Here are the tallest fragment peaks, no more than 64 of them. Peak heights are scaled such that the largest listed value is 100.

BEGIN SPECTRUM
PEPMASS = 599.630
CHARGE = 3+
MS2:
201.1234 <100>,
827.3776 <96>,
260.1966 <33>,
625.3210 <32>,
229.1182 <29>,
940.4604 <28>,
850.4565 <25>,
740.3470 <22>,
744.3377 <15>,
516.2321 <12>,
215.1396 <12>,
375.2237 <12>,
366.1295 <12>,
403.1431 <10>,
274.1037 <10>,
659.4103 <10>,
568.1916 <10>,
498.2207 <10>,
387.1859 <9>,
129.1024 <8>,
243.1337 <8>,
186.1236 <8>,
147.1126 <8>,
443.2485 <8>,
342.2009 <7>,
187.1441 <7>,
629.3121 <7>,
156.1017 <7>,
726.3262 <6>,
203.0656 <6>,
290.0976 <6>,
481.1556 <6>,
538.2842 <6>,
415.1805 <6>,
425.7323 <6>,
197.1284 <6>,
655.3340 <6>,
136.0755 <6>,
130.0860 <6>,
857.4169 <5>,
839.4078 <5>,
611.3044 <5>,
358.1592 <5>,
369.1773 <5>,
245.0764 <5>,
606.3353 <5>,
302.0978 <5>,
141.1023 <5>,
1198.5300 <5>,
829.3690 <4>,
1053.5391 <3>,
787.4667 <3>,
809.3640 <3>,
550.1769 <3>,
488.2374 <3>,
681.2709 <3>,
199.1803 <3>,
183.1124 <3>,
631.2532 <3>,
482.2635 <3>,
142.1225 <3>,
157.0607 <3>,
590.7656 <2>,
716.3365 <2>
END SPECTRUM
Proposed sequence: DILTGDELISDSYDLK, probability 0.98
Elemental formula: C78H125N17O31; Monoisotopic mass: 1795.8727 Da; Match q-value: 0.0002; Species: Verticillium dahliae; Precursor neutral mass: 1795.868 Da
Identified fragments:
* 201.1234 = a2+
* 827.3776 = y7+
* 260.1966 = y2+
* 625.3210 = y5+
* 229.1182 = b2+
* 940.4604 = y8+
* 740.3470 = y6+
* 744.3377 = b7+
* 215.1396 = internal LT
* 375.2237 = y3+
* 366.1295 = internal DSY
* 403.1431 = internal TGDE
* 274.1037 = internal TGD
* 387.1859 = internal LTGD
* 129.1024 = y1-H2O+
* 243.1337 = internal EL
* 147.1126 = y1+
* 443.2485 = b4+
* 342.2009 = b3+
* 187.1441 = internal LT-CO
* 726.3262 = b7-H2O+
* 203.0656 = internal SD
* 290.0976 = internal SDS
* 481.1556 = internal DSYD
* 538.2842 = y4+
* 415.1805 = internal GDEL
* 197.1284 = internal LT-H2O
* 136.0755 = imm Y
* 130.0860 = y1-NH3+
* 857.4169 = b8+
* 839.4078 = b8-H2O+
* 358.1592 = internal DEL
* 245.0764 = internal DE
* 302.0978 = internal GDE
* 1053.5391 = y9+
* 809.3640 = y7-H2O+
* 482.2635 = b5-H2O+

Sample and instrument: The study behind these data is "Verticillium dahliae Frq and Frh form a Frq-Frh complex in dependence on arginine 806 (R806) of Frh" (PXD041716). Species: Verticillium dahliae JR2. Protease: trypsin. Analysis was carried out on Q Exactive HF. Processing: isotope clusters collapsed and converted to charge 1; other peaks left as measured.